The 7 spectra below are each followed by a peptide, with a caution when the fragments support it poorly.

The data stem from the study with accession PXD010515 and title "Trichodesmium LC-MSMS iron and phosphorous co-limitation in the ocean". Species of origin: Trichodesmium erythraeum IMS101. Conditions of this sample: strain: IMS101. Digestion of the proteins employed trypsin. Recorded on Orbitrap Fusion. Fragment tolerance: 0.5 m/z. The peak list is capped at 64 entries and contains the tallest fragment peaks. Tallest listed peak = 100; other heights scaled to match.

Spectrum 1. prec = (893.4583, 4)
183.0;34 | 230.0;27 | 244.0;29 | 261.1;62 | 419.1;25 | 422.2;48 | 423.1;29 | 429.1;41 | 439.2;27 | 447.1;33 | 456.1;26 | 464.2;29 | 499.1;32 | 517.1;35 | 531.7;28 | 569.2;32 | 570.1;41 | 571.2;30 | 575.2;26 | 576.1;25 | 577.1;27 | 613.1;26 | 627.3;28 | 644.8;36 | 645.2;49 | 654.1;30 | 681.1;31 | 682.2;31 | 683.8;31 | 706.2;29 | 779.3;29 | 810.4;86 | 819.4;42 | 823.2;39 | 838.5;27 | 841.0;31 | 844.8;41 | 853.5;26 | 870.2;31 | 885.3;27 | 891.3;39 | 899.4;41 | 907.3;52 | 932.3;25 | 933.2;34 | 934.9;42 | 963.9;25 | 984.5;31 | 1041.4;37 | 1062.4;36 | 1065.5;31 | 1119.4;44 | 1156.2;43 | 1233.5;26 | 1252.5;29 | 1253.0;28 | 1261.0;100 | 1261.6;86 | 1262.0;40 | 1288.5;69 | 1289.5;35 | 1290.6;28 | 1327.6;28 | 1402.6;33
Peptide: QTSFAGVEVMPILDHSVELDIPEKDLEITTSR isolated at M+1
Probability correct: 0.90
Species: Trichodesmium erythraeum; Precursor neutral mass: 3569.804 Da (M+1 peak)
Explained peaks:
* 230.0 = b2
* 244.0 = y2-H2O
* 464.2 = y4 or b4
* 531.7 = y9++
* 575.2 = b6-NH3
* 577.1 = y5
* 706.2 = y6
* 819.4 = y7
* 841.0 = y22+++
* 963.9 = y17-H2O++
* 1041.4 = y18++
* 1062.4 = y9
* 1261.0 = y22++
* 1288.5 = y11
* 1289.5 = y11 isotope

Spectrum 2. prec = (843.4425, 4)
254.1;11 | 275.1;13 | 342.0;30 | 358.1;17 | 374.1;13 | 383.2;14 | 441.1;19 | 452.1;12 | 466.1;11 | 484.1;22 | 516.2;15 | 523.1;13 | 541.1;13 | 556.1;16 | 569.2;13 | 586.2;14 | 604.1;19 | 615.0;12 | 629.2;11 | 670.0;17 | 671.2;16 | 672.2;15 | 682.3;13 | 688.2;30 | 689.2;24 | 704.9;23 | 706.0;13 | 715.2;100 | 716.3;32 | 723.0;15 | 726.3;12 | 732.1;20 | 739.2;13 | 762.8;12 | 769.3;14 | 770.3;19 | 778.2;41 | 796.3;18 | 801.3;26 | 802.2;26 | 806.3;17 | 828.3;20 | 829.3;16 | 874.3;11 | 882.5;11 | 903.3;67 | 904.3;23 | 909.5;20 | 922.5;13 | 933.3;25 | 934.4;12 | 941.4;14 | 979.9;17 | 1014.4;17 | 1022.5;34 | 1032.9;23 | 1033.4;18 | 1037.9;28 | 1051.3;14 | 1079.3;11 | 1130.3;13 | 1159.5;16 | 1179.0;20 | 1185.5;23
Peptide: AKDAGLDVYPVDEAAEKADLIMILLPDEVQK isolated at M+1
Probability correct: 0.90
Species: Trichodesmium erythraeum; Precursor neutral mass: 3369.741 Da (M+1 peak)
Explained peaks:
* 275.1 = y2
* 358.1 = a4 or y6++
* 374.1 = y3
* 556.1 = b6
* 715.2 = y6
* 716.3 = y6 isotope
* 770.3 = b8
* 828.3 = y7
* 922.5 = b18++
* 933.3 = b9
* 934.4 = b9 isotope
* 941.4 = y8
* 979.9 = b19++
* 1185.5 = y10

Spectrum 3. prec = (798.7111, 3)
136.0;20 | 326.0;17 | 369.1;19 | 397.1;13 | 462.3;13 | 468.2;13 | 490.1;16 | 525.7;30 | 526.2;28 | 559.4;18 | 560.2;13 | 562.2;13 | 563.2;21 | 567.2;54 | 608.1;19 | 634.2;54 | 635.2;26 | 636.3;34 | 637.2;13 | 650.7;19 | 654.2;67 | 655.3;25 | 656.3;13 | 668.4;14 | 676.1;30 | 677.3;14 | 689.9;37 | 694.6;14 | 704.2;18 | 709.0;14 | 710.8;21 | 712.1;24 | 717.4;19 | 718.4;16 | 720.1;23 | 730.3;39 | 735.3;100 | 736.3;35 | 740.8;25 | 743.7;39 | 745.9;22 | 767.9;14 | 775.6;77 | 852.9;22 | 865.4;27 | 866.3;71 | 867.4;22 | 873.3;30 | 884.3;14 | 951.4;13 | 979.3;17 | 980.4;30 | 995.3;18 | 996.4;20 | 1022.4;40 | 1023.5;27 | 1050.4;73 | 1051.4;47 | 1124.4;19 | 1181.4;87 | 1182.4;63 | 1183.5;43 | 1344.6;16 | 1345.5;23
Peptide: RPDVVSPGGNAYGEEMTATC(+71.04)LR
Probability correct: 0.70
Precursor neutral mass: 2393.111 Da
Explained peaks:
* 136.0 = immonium Y
* 369.1 = b3
* 462.3 = y3
* 468.2 = b4
* 490.1 = b10++
* 525.7 = b11++
* 563.2 = y4
* 567.2 = b5
* 634.2 = y5
* 635.2 = y5 isotope
* 636.3 = b6-H2O or b13++
* 654.2 = b6
* 655.3 = b6 isotope
* 735.3 = y6
* 736.3 = y6 isotope
* 865.4 = b9
* 866.3 = y7
* 867.4 = y7 isotope
* 951.4 = a10
* 979.3 = b10
* 995.3 = y8
* 1050.4 = b11
* 1051.4 = b11 isotope
* 1124.4 = y9
* 1181.4 = y10
* 1182.4 = y10 isotope
* 1344.6 = y11

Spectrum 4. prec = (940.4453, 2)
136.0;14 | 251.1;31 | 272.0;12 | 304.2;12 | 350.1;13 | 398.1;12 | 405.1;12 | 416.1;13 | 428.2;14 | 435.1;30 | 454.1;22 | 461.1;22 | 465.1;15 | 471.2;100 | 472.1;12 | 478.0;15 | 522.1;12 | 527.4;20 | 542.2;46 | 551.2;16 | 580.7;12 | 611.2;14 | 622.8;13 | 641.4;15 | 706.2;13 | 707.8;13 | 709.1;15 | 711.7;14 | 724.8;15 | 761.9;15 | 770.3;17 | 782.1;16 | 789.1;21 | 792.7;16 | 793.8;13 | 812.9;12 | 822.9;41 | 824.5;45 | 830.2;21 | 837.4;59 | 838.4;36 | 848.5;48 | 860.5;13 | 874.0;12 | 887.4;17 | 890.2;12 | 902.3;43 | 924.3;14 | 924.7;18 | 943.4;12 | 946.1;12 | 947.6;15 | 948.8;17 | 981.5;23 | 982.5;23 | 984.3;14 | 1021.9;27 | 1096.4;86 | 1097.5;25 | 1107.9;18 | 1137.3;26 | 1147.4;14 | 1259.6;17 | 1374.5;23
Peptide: GVDYADYN(+0.98)GSPVVAPAAGR
Probability correct: 0.90
Species: Trichodesmium erythraeum; Precursor neutral mass: 1878.876 Da
Explained peaks:
* 136.0 = immonium Y
* 272.0 = b3
* 435.1 = b4
* 454.1 = y5-NH3
* 471.2 = y5
* 472.1 = y5 isotope
* 542.2 = y6
* 641.4 = y7
* 837.4 = y9
* 838.4 = y9 isotope
* 924.3 = y10
* 981.5 = y11
* 1096.4 = y12
* 1097.5 = y12 isotope
* 1259.6 = y13
* 1374.5 = y14

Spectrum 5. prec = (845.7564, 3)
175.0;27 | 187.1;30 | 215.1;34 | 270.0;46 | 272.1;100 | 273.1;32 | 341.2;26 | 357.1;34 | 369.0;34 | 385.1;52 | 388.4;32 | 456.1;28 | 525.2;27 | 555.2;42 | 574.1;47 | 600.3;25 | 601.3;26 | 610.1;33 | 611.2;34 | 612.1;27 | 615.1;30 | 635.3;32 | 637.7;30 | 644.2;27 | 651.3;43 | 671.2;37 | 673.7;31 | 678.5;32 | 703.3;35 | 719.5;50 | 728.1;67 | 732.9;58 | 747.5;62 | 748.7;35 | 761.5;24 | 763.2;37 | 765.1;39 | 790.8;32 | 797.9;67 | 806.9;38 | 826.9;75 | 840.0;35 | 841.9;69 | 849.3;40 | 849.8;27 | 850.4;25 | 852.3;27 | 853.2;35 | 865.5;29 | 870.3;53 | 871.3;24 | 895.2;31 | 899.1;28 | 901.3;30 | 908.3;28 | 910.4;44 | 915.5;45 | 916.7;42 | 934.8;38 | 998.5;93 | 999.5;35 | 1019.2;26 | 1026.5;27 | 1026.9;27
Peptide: DVGIVAISSNN(+0.98)IESHPDDAPDKLK
Probability correct: 0.75
Other candidates: DVGIVAISSN(+0.98)NIESHPDDAPDKLK (confidence 0.20)
The peaks do not settle the modification site.
Species: Trichodesmium erythraeum; Precursor neutral mass: 2534.247 Da
Explained peaks (first sequence):
* 187.1 = a2
* 215.1 = b2
* 272.1 = b3
* 385.1 = b4
* 388.4 = y3
* 555.2 = b6
* 600.3 = y5
* 671.2 = y6
* 732.9 = y13++
* 790.8 = y14++
* 840.0 = parent-H2O+++
* 901.3 = y8
* 934.8 = y17++
* 998.5 = y9
* 999.5 = y9 isotope
* 1026.9 = y19++

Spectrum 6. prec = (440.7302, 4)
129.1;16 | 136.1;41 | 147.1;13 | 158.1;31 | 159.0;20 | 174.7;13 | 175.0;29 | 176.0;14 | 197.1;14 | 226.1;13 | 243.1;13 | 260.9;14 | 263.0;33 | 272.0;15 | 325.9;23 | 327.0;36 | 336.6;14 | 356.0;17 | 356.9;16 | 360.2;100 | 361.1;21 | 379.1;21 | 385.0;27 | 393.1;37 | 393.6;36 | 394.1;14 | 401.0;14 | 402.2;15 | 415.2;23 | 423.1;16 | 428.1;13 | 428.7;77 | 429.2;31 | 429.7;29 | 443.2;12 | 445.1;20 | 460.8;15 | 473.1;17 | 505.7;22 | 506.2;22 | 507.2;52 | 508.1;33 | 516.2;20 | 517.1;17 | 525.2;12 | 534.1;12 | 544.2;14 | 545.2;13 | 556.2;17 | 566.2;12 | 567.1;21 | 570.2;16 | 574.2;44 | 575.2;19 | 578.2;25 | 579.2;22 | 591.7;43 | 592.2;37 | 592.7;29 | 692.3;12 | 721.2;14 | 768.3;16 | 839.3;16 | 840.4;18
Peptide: RRPDFIAPGGN(+0.98)AFGQR
Probability correct: 0.85
Species: Trichodesmium erythraeum; Precursor neutral mass: 1758.892 Da
Explained peaks:
* 129.1 = a1
* 175.0 = y1
* 263.0 = b4++
* 336.6 = b5++
* 360.2 = y3
* 361.1 = y3 isotope
* 393.6 = b6++
* 428.7 = b7++
* 505.7 = b9++
* 507.2 = y4
* 525.2 = b4
* 578.2 = y5
* 591.7 = b11++
* 839.3 = b7-NH3

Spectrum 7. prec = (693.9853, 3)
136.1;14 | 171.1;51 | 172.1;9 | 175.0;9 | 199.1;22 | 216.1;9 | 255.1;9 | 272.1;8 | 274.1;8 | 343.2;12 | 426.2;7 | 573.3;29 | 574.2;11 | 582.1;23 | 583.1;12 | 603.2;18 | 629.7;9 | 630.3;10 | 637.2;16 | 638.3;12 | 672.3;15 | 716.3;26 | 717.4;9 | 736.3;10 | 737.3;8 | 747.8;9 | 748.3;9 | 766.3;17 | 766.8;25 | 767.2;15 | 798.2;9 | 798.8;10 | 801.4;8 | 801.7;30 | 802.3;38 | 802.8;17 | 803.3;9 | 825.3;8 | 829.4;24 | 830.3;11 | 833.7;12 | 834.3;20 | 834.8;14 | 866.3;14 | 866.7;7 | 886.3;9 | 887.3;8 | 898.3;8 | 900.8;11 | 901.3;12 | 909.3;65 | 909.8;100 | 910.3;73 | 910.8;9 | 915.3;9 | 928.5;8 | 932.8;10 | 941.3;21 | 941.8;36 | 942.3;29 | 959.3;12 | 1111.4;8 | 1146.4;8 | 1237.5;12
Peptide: VVSQATGDGTYNEVFM(+15.99)APR + a sodium ion in place of a proton (+21.982 Da) (site open)
Probability correct: 0.90
Species: Trichodesmium erythraeum; Precursor neutral mass: 2078.934 Da
Explained peaks:
* 136.1 = immonium Y
* 171.1 = a2
* 175.0 = y1
* 199.1 = b2
* 255.1 = y2-NH3
* 272.1 = y2
* 343.2 = y3
* 637.2 = y5
* 736.3 = y6
* 747.8 = y13++
* 798.8 = y14++
* 834.3 = y15++
* 941.8 = y17++